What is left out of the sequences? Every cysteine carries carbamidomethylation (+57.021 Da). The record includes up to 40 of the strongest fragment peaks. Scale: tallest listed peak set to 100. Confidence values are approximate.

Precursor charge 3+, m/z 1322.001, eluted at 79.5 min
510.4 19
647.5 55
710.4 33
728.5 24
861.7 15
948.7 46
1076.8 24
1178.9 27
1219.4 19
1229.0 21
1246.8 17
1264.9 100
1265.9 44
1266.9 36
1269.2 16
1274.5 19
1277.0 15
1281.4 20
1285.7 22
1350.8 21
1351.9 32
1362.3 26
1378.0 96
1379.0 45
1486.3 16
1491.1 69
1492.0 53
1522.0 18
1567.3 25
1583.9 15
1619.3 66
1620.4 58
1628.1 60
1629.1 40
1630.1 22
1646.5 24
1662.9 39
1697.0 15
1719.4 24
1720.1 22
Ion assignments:
y5 647.5
y7 +TI 861.7
y8 +S 948.7
y9 +Q 1076.8
y11 +ST 1264.9
y12 +I 1378.0
y13 +L 1491.1
y14 +H 1628.1
y28²⁺ 1619.3
y30²⁺ +LS 1719.4
b7 728.5
b24²⁺ 1350.8
y11-H2O 1246.8
b5-H2O 510.4
b22-H2O²⁺ 1229.0
y11 13C 1265.9
y12 13C 1379.0
y13 13C 1492.0
y14 13C 1629.1
Proposed peptides: {"EGFGHLSPTGNTEFWLGNEKIHLISTQSTIPYVLR and a sodium ion in place of a proton (+21.982 Da), position not fixed by the fragments": 0.40}
Observed mass: 3962.981 Da

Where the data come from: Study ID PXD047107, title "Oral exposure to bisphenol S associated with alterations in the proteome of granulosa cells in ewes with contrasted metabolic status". Organism of origin: Ovis aries. The study examines how chronic oral bisphenol S exposure (0 or 50 µg/kg/day) affects the granulosa cell proteome of ewes on restricted or well-fed diets, in a 2x2 design with 4 pooled biological replicates per group. Recorded for this sample: strain: Ile-de-France; material: granulosa cells from preovulatory follicles; fraction: gel band 1. Protein cleavage by trypsin. Instrument for these spectra: LTQ Orbitrap Velos. Fragment tolerance: 0.5 m/z.